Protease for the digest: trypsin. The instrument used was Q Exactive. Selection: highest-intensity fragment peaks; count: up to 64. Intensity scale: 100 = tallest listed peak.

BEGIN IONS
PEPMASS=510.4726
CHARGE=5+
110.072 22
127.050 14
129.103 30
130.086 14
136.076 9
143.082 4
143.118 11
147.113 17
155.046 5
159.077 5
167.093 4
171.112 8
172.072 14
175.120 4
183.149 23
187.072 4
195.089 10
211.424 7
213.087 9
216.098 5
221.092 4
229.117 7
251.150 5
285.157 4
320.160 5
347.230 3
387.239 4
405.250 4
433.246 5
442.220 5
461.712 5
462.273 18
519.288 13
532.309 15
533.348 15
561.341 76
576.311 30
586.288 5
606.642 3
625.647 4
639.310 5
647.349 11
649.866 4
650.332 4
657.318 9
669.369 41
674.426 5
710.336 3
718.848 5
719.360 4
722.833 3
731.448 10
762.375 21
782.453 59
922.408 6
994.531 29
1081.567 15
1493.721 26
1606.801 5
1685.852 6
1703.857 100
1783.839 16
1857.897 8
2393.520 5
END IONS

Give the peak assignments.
[(147.11, "y1 +K"), (347.23, "y3 +SL"), (532.31, "y5 +NA"), (669.37, "y6 +H"), (782.45, "y7 +I"), (994.53, "y9 +PD"), (1081.57, "y10 +S"), (718.85, "y13^2 +HSM"), (1493.72, "y14 +G"), (1606.80, "y15 +I"), (1703.86, "y16 +P"), (606.64, "y17^3 +N"), (625.65, "y18^3 +G"), (405.25, "b3 +KLY"), (462.27, "b4 +G"), (561.34, "b5 +V"), (674.43, "b6 +I"), (731.45, "b7 +G"), (129.10, "y1-18"), (130.09, "y1-17"), (710.34, "y13-17^2"), (1685.85, "y16-18"), (1857.90, "y18-17"), (387.24, "b3-18"), (533.35, "a5"), (143.12, "int. IG-28"), (159.08, "int. AS"), (167.09, "int. GH-28"), (171.11, "int. IG"), (172.07, "int. GN"), (195.09, "int. GH"), (213.09, "int. PD"), (221.09, "int. YG"), (229.12, "int. DI"), (251.15, "int. IH"), (285.16, "int. IGN"), (320.16, "int. YGV"), (433.25, "int. LYGV"), (110.07, "immonium H"), (136.08, "immonium Y")]

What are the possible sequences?
KLYGVIGNPIGHSMSPDIHNASLK (99%)

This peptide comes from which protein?
Shikimate dehydrogenase (NADP(+)) (aroE, P54374), residues 3 to 26.

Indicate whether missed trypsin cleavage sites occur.
The peptide has 1, after K1.

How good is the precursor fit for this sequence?
The calculated m/z equals 510.4726; accordingly, the error equals -0.1 ppm.